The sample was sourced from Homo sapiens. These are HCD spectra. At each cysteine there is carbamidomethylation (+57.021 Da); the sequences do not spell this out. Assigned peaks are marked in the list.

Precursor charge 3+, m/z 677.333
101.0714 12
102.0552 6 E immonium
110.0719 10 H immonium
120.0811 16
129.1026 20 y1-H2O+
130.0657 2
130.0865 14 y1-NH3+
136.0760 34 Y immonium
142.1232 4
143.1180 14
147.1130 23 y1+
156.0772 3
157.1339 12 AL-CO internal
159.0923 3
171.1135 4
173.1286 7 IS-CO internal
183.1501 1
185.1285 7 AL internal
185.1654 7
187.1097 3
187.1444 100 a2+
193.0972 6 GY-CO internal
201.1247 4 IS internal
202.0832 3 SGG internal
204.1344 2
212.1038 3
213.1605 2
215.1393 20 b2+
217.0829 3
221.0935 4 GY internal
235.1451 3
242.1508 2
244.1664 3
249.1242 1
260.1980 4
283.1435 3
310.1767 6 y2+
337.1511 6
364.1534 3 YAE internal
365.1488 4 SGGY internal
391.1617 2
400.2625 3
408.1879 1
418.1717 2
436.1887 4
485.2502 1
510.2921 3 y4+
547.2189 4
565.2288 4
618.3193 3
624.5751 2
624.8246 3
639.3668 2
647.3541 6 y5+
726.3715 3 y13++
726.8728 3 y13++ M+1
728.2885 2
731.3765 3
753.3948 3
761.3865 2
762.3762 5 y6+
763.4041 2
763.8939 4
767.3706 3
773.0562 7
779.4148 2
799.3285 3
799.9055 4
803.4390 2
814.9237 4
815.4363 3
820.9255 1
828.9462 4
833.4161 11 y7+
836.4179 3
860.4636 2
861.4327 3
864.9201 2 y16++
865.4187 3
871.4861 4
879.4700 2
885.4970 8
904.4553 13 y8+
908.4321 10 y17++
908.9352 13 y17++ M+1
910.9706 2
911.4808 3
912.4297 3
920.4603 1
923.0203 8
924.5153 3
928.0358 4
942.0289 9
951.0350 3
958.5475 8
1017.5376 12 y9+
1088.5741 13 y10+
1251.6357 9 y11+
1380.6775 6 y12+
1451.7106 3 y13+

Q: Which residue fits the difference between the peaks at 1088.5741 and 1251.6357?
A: The spacing of 163.0616 matches tyrosine (Y), whose residue mass is 163.0633.

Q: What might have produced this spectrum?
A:
- TISGGYAEYALAADHTVYK [99%]

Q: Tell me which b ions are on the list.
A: b2.

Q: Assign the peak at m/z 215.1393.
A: You are looking at b2+ at m/z 215.1393, which corresponds to the first 2 residues (TI), charge 1+.

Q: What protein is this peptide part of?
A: Quinone oxidoreductase (CRYZ, Q08257), residues 98 to 116.

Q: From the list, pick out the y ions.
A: y1, y2, y4, y5, y6, y7, y8, y9, y10, y11, y12, y13, y16 and y17.